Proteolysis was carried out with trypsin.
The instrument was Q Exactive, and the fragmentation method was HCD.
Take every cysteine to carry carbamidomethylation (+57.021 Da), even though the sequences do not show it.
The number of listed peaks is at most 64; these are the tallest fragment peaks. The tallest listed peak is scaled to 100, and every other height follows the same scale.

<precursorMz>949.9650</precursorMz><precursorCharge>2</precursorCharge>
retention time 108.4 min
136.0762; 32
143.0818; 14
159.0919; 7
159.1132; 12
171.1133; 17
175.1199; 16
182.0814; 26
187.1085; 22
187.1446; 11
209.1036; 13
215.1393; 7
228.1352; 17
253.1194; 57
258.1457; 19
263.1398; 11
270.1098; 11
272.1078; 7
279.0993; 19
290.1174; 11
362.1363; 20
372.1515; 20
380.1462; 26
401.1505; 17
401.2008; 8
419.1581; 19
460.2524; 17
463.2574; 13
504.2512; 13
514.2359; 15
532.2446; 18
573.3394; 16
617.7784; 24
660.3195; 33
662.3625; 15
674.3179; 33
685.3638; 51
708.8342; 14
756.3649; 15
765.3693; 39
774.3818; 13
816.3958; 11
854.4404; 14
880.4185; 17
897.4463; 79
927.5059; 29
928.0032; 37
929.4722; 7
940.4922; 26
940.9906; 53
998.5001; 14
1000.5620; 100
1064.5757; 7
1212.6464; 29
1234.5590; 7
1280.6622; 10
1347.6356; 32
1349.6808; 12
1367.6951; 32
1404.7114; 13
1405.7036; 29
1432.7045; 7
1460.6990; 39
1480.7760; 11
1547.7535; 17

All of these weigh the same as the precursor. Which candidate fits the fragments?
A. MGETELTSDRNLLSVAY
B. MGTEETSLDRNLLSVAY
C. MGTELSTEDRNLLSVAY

Answer: C

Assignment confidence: very high
Interpreted peaks:
182.0814 y1
253.1194 y2
1280.6622 y11
1367.6951 y12
1480.7760 y13
290.1174 b3
419.1581 b4
532.2446 b5
1234.5590 b11
617.7784 b11 2+
1347.6356 b12
674.3179 b12 2+
1460.6990 b13
1547.7535 b14
774.3818 b14 2+
1349.6808 y12-H2O
272.1078 b3-H2O
401.1505 b4-H2O
514.2359 b5-H2O
765.3693 b14-H2O 2+
504.2512 a5
258.1457 internal SVA
136.0762 imm Y